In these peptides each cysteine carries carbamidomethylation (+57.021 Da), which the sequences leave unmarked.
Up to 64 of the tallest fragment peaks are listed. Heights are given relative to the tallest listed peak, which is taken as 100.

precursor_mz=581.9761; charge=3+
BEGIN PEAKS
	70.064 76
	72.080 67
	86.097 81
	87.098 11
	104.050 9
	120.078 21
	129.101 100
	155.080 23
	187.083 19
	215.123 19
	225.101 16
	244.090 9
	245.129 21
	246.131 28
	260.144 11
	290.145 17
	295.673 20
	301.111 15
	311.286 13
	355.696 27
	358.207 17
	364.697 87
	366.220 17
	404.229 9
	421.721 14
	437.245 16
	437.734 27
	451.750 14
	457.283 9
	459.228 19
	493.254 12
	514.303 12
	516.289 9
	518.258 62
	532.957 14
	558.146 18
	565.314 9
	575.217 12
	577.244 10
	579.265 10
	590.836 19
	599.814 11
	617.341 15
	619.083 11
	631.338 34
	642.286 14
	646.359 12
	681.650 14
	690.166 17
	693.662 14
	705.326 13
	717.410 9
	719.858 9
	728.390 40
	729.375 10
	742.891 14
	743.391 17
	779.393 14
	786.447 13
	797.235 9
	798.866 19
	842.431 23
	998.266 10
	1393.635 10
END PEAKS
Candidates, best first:
#1 MKPFIVGENPLDIDR - firm
Mods: none
Formula: C78H126N20O23S
Precursor error: +2.3 ppm
Backbone bonds with an ion: 7 of 14
Measured neutral mass: 1742.906 Da
Residues the ladder does not order: M1-K2, P3-I5, V6-E8, D12-I13, D14-R15
Peak labels:
mz,ion
290.145,y(2)
518.258,y(4)
631.338,y(5)
728.390,y(6)
364.697,y(6)(2+)
842.431,y(7)
421.721,y(7)(2+)
742.891,y(13)(2+)
260.144,b(2)
617.341,b(5)
451.750,b(8)(2+)
355.696,y(6)-H2O(2+)
244.090,int. EN
245.129,int. PF
457.283,int. PFIV
514.303,int. PFIVG
70.064,imm. P
72.080,imm. V
86.097,imm. L/I
104.050,imm. M
120.078,imm. F
743.391,y(13)(2+) 13C

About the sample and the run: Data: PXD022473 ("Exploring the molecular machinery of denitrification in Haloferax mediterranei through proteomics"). Origin (species): Haloferax mediterranei ATCC 33500. The sample: strain: R-4 (ATCC 33500); material: membrane fraction (detergent micelles); genotype: wild type; treatment: anaerobic with 50 mM nitrate (denitrifying); time: 6 days anaerobic incubation; medium: 20% salt water with 0.5% yeast extract; extract: Triton X-100 solubilised membrane proteins; method: reversed-phase peptide LC, positive ESI QTOF, Auto MS/MS. Proteolysis: trypsin. Ions fragmented via CID.